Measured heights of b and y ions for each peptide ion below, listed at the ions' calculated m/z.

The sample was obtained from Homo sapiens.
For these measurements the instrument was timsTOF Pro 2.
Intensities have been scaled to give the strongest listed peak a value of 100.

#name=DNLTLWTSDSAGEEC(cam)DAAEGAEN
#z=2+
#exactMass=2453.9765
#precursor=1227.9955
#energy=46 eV
    Peak m/z       I(rel)   Annotation
--------------------------------------
     230.077           19           b2
     262.103           50           y2
     333.140           48           y3
     343.161           39           b3
     390.162           71           y4
     444.209           44           b4
     519.205          100           y5
     557.293           75           b5
     590.242           71           y6
     661.279           49           y7
     743.372           57           b6
     776.306           59           y8
     844.420           17           b7
     931.452           40           b8
     936.336           21           y9
    1046.479            9           b9
    1065.379           29          y10
    1133.511           30          b10
    1251.443           22          y12
    1261.570           19          b12
    1322.480           19          y13
    1390.612            9          b13

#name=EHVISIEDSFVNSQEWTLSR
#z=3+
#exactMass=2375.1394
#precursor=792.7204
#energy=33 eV
    Peak m/z       I(rel)   Annotation
--------------------------------------
     262.151           45           y2
     267.109           80           b2
     366.177           49           b3
     375.235           77           y3
     476.283           17           y4
     505.743           35         b9++
     560.773           31         y9++
     566.293           15           b5
     579.277           75        b10++
     628.812           88        b11++
     662.362           55           y5
     679.377           62           b6
     685.833           15        b12++
     729.349           45        b13++
     791.405           95           y6
     793.378          100        b14++
     849.392           18        y14++
     857.900           60        b15++
     949.450           63        y16++
     950.939           78        b16++
    1006.495           40           y8
    1120.538           38           y9
    1157.547           63          b10

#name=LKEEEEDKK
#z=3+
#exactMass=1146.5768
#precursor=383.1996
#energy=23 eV
    Peak m/z       I(rel)   Annotation
--------------------------------------
     275.208           68           y2
     371.229           19           b3
     390.235           45           y3
     500.271           17           b4
     517.754          100         y8++
     519.277           42           y4
     629.314           35           b5
     648.320           35           y5
     758.357            8           b6
     777.362           38           y6
     906.405           21           y7

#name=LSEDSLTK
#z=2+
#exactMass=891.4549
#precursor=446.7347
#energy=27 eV
    Peak m/z       I(rel)   Annotation
--------------------------------------
     201.123           14           b2
     248.160           69           y2
     361.245           22           y3
     445.193           17           b4
     692.346          100           y6
     746.357           14           b7
     779.378            9           y7

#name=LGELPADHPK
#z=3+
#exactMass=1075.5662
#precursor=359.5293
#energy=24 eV
    Peak m/z       I(rel)   Annotation
--------------------------------------
     244.166           34           y2
     332.674          100         y6++
     381.224           60           y3
     567.289           69           y5
     664.341           85           y6

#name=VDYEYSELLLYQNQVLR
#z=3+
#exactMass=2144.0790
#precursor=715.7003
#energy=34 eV
    Peak m/z       I(rel)   Annotation
--------------------------------------
     215.103           18           b2
     288.203           38           y2
     378.166           30           b3
     379.219           38         y6++
     387.271            6           y3
     460.751          100         y7++
     507.209           24           b4
     515.330            8           y4
     517.293           44         y8++
     629.373           48           y5
     630.377           47        y10++
     670.272           24           b5
     757.304            7           b6
     757.432           72           y6
     819.946           26        y13++
     886.346           13           b7
     920.495           62           y7
     999.431           25           b8
    1033.579           32           y8
    1112.515           16           b9
    1146.663           15           y9
    1225.599           21          b10

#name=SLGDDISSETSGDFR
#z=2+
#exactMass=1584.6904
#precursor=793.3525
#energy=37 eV
    Peak m/z       I(rel)   Annotation
--------------------------------------
     201.123           65           b2
     258.145           21           b3
     322.187           41           y2
     373.172           87           b4
     437.214           18           y3
     488.199           79           b5
     494.236           45           y4
     581.268           48           y5
     601.283           52           b6
     682.315           75           y6
     688.315            9           b7
     775.347           37           b8
     811.358           52           y7
     898.390          100           y8
     904.389           16           b9
     985.422           81           y9
    1005.437            8          b10
    1098.506           28          y10
    1213.533            8          y11
    1264.518            7          b13
    1328.560           21          y12
    1385.582            7          y13

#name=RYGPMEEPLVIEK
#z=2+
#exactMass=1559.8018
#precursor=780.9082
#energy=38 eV
    Peak m/z       I(rel)   Annotation
--------------------------------------
     276.155           69           y2
     389.239           41           y3
     488.308          100           y4
     605.286           40           b5
     698.445           17           y6
     734.329           41           b6
     863.372           74           b7
    1073.508           38           b9
    1172.577           66          b10

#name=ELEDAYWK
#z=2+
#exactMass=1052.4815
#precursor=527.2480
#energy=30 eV
    Peak m/z       I(rel)   Annotation
--------------------------------------
     243.134           15           b2
     333.192           89           y2
     372.177            4           b3
     487.203            5           b4
     496.255           44           y3
     558.241            4           b5
     567.293           50           y4
     682.320          100           y5
     721.304            4           b6
     811.362           81           y6
     907.383            3           b7
     924.446           12           y7